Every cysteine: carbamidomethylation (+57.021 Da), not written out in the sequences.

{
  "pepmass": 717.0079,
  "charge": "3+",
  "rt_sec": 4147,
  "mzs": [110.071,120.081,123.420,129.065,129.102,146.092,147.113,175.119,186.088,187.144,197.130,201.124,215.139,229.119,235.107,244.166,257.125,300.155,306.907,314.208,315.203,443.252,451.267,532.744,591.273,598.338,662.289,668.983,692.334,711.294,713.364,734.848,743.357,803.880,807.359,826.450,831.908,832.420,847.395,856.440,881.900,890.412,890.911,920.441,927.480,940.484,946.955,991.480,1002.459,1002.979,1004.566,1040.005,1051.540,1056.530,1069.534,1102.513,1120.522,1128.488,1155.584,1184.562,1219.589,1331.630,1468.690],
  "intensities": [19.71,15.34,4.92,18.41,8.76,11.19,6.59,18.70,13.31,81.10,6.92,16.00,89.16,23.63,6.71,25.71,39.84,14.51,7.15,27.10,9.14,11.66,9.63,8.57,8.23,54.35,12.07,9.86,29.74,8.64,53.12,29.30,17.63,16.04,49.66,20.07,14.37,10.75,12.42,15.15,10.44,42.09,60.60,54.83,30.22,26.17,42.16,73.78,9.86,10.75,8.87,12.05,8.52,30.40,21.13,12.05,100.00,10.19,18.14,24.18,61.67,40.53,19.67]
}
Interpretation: AGQLSSHHFDENLDFIYR 0.99
Mods: none
Bonds covered: 13 of 17
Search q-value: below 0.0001
Organism: Toxoplasma gondii
Observed mass: 2148.002 Da
Identified fragments: {"y1": 175.119, "y3": 451.267, "y4": 598.338, "y5": 713.364, "y6": 826.450, "y7": 940.484, "y8": 1069.534, "y9": 1184.562, "y10": 1331.630, "y11": 1468.690, "y11^2": 734.848, "y14^2": 890.412, "y15^2": 946.955, "b2": 129.065, "b3": 257.125, "b12^2": 662.289, "y14-NH3^2": 881.900, "y16-NH3^2": 1002.459, "H immonium": 110.071, "F immonium": 120.081, "y14^2 13C": 890.911}
Likely also present: TLVEALDTM[Oxidation]EAPK, charge 2, m/z 717.36; its peaks: y1 147.113, b2 215.139, y2 244.166, b3 314.208, y3 315.203, b4 443.252, y6 692.334, y7 807.359, y8 920.441, y9 991.480, y10 1120.522, y11 1219.589

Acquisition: The analysed material came from Toxoplasma gondii ME49. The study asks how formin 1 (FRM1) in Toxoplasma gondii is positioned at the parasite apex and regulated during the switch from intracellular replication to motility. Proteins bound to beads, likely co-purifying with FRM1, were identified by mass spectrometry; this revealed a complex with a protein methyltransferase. Proteolysis was carried out with trypsin. Acquisition was done on Orbitrap Eclipse.